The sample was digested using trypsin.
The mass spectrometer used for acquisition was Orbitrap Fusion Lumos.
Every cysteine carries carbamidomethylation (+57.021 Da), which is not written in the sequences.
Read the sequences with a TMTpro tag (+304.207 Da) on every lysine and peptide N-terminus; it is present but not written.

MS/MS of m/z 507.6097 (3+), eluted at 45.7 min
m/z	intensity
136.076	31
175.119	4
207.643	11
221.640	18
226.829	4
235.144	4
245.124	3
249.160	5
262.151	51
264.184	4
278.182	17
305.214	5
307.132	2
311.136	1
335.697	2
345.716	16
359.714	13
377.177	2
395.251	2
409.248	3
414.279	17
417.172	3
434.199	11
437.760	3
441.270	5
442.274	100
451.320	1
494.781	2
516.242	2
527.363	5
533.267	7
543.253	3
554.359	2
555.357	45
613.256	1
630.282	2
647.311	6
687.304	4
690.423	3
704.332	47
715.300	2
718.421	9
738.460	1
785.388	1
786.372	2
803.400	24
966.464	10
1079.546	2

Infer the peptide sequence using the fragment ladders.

Since the precursor at m/z 507.6097 has charge 3+, its neutral mass is 1519.807 Da.

y series, read from the C-terminus, beginning at water plus a proton (19.018):
y1 175.119: +156.101 = R
y2 262.151: +87.032 = S
y3 377.177: +115.026 = D
y4 434.199: +57.022 = G
y5 533.267: +99.068 = V
y6 647.311: +114.044 = N
y7 704.332: +57.021 = G
y8 803.400: +99.068 = V
y9 966.464: +163.064 = Y
y10 1079.546: +113.082 = L/I
Delta mass, final y ion to intact peptide (MH+): 441.27 = H with the terminal +304.21

The b ladder begins at 1.007 (a proton) and is read from the N-terminus:
b1 442.274: +441.267 = H with the terminal +304.21
b2 555.357: +113.083 = L/I
b3 718.421: +163.064 = Y

Match = HLYVGNVGDSR, mass (calc.) = 1519.807 Da. Caveat: nothing in these steps tells L from I.

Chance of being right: 99%
Fragment assignments: 136.076: Y immonium, 175.119: y1, 221.640: b1²⁺, 245.124: y2-NH3, 262.151: y2, 278.182: b2²⁺, 305.214: cleaved tag, 359.714: b3²⁺, 377.177: y3, 409.248: b4²⁺, 414.279: a1, 417.172: y4-NH3, 434.199: y4, 437.760: b5²⁺, 442.274: b1, 494.781: b6²⁺, 516.242: y5-NH3, 527.363: a2, 533.267: y5, 555.357: b2, 630.282: y6-NH3, 647.311: y6, 687.304: y7-NH3, 690.423: a3, 704.332: y7, 718.421: b3, 785.388: y8-H2O, 786.372: y8-NH3, 803.400: y8, 966.464: y9, 1079.546: y10